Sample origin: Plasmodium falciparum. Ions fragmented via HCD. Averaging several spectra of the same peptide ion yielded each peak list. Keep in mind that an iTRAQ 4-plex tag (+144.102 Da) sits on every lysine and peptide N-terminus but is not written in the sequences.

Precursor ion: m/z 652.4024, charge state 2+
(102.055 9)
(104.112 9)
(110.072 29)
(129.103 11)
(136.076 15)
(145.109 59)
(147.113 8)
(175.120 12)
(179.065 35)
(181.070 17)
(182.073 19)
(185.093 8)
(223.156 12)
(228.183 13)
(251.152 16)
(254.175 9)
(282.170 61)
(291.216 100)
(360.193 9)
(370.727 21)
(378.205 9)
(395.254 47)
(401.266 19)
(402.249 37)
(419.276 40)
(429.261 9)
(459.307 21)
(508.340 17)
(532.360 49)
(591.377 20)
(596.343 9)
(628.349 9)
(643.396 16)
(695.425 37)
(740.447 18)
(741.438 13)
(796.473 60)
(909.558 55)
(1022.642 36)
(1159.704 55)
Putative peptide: HIITYLQK
Confidence: 0.99
Modifications: only the fixed ones
Calculated mass: 1302.7903 Da
Share of listed intensity explained: 69%
Labelled peaks: 291.22 is y1 | 282.17 is b1 | 796.47 is y5 | 145.11 is intact tag | 909.56 is y6 | 532.36 is y3 | 395.25 is b2 | 419.28 is y2 | 402.25 is y2-NH3 | 695.43 is y4 | 1022.64 is y7 | 110.07 is imm. H | 591.38 is b4-H2O | 401.27 is y2-H2O | 508.34 is b3 | 643.40 is prec-H2O^2 | 136.08 is imm. Y | 254.18 is a1 | 360.19 is int ITY-H2O | 378.21 is int ITY